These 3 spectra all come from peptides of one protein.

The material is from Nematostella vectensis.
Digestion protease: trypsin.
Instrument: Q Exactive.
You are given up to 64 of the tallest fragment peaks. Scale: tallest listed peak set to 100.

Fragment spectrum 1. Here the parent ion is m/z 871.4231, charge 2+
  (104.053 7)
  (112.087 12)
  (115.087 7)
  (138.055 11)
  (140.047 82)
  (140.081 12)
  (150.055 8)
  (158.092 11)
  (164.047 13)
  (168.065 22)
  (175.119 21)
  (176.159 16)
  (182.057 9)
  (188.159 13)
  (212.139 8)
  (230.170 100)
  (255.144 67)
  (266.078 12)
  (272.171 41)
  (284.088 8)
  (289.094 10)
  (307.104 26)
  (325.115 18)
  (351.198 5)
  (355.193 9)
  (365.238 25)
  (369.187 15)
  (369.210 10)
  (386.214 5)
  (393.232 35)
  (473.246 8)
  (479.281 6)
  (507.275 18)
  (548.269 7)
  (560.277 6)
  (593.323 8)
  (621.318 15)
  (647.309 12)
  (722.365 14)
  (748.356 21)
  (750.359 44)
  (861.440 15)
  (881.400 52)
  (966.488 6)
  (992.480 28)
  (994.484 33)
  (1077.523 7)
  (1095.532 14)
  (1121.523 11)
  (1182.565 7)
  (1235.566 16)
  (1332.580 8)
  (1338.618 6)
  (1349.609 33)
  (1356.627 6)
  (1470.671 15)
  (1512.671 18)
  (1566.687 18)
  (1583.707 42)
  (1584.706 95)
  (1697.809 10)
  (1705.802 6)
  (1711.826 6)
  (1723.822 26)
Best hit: [TMT6plex]-YNNEMITSSSNPR (very high, 99%)
Annotation:
| m/z | ion |
|---|---|
| 104.053 | immonium M |
| 112.087 | immonium R-NH3 |
| 158.092 | y(1)-NH3 |
| 175.119 | y(1) |
| 230.170 | cleaved tag |
| 255.144 | y(2)-NH3 |
| 272.171 | y(2) |
| 365.238 | a(1) |
| 369.187 | y(3)-NH3 |
| 386.214 | y(3) |
| 393.232 | b(1) |
| 473.246 | y(4) |
| 479.281 | a(2) |
| 507.275 | b(2) |
| 560.277 | y(5) |
| 593.323 | a(3) |
| 621.318 | b(3) |
| 647.309 | y(6) |
| 722.365 | a(4) |
| 748.356 | y(7) |
| 750.359 | b(4) |
| 861.440 | y(8) |
| 881.400 | b(5) |
| 966.488 | a(6) |
| 992.480 | y(9) |
| 994.484 | b(6) |
| 1077.523 | b(7)-H2O |
| 1095.532 | b(7) |
| 1121.523 | y(10) |
| 1182.565 | b(8) |
| 1235.566 | y(11) |
| 1332.580 | y(12)-NH3 |
| 1338.618 | b(10)-H2O |
| 1349.609 | y(12) |
| 1356.627 | b(10) |
| 1470.671 | b(11) |

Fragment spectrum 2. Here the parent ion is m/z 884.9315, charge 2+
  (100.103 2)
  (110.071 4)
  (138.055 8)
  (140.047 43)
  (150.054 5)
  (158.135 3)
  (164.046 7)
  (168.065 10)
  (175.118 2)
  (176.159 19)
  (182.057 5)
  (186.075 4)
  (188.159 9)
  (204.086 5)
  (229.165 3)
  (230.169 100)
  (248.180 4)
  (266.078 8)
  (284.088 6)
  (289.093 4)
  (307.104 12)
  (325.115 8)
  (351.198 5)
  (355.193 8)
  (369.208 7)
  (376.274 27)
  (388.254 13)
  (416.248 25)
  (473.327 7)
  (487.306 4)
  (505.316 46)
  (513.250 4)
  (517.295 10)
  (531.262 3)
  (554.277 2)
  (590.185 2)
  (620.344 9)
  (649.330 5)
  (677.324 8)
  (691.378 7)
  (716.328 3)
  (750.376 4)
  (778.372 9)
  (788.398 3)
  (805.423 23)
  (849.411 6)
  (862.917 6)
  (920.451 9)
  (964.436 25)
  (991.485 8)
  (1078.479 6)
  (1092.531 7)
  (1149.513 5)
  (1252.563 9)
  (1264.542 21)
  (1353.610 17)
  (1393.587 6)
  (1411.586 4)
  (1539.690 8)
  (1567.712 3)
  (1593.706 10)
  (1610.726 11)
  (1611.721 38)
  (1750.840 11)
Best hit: [TMT6plex]-WTC[Carbamidomethyl]TADNADEK[TMT6plex] (very high, 99%)
Annotation:
| m/z | ion |
|---|---|
| 230.169 | cleaved tag |
| 376.274 | y(1) |
| 388.254 | a(1) |
| 416.248 | b(1) |
| 487.306 | y(2)-H2O |
| 505.316 | y(2) |
| 517.295 | b(2) |
| 620.344 | y(3) |
| 649.330 | a(3) |
| 677.324 | b(3) |
| 691.378 | y(4) |
| 750.376 | a(4) |
| 778.372 | b(4) |
| 788.398 | y(5)-NH3 |
| 805.423 | y(5) |
| 849.411 | b(5) |
| 920.451 | y(6) |
| 964.436 | b(6) |
| 991.485 | y(7) |
| 1078.479 | b(7) |
| 1092.531 | y(8) |
| 1149.513 | b(8) |
| 1252.563 | y(9) |
| 1264.542 | b(9) |
| 1353.610 | y(10) |
| 1393.587 | b(10) |

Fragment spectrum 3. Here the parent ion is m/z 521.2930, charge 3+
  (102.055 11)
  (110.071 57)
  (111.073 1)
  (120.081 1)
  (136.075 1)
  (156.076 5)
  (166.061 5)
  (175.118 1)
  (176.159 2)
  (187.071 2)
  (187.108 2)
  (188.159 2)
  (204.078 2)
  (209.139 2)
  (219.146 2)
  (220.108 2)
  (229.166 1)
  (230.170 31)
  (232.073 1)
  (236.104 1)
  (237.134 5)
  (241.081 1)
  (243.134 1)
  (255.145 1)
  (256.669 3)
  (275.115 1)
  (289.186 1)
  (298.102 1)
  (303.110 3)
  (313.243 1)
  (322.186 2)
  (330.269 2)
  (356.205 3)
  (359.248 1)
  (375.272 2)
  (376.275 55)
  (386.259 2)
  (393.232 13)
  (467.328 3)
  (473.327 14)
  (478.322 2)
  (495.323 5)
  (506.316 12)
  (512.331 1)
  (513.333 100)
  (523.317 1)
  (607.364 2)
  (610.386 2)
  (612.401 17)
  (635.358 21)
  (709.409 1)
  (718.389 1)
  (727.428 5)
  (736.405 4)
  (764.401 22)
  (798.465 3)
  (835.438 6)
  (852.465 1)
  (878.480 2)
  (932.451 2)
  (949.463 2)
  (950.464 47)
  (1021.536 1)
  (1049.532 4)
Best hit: [TMT6plex]-YLEEADVHK[TMT6plex] (very high, 99%)
Annotation:
| m/z | ion |
|---|---|
| 102.055 | immonium E |
| 110.071 | immonium H |
| 111.073 | immonium H 13C |
| 136.075 | immonium Y |
| 187.071 | internal-AD |
| 209.139 | internal-VH-CO |
| 230.170 | cleaved tag |
| 237.134 | internal-VH |
| 243.134 | internal-LE |
| 359.248 | y(1)-NH3 |
| 376.275 | y(1) |
| 393.232 | b(1) |
| 478.322 | a(2) |
| 495.323 | y(2)-H2O |
| 506.316 | b(2) |
| 513.333 | y(2) |
| 607.364 | a(3) |
| 612.401 | y(3) |
| 635.358 | b(3) |
| 727.428 | y(4) |
| 736.405 | a(4) |
| 764.401 | b(4) |
| 798.465 | y(5) |
| 835.438 | b(5) |
| 932.451 | b(6)-H2O |
| 950.464 | b(6) |
| 1021.536 | a(7) |
| 1049.532 | b(7) |

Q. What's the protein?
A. CYRIA/CYRIB Rac1 binding domain-containing protein (NEMVEDRAFT_v1g242616, A7S3J0).

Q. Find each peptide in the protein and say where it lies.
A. WTCTADNADEK (209-219), YNNEMITSSSNPR (247-259), YLEEADVHK (358-366).

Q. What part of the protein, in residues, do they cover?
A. Covered residues: 33/1332 (2%).